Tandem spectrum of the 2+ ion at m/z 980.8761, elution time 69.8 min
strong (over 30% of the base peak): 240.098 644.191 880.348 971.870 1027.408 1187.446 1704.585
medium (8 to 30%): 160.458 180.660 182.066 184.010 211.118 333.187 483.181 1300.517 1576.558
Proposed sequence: QQEDC(cam)LC(cam)FC(cam)EEEASR
Confidence: strong
Formula: C76H117N23O32S3
Monoisotopic mass: 1959.7397 Da
Precursor mass error: -1.1 ppm
Matched intensity: 73%
Backbone bonds with an ion: 5 of 14
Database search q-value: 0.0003
Protein: Factor interacting with DNA helicase PcrA (BATR1942_16680, A0ABN3ZF98)
Position in protein: 15-29
Protein's organism: Bacillus atrophaeus
Observed mass: 1959.738 Da
Peaks accounted for:
240.10: b2-NH3
333.19: y3
483.18: b4-H2O
644.19: b5-NH3
880.35: y7
971.87: parent-H2O++
1027.41: y8
1187.45: y9
1300.52: y10

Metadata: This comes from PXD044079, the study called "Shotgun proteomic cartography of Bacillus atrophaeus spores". Biological source: Bacillus atrophaeus ATCC 9372. Recorded for this sample: strain: ATCC 9372; material: spores; extract: SDS-PAGE single band, trypsin digest. The digesting enzyme was trypsin. These spectra were measured on Q Exactive HF.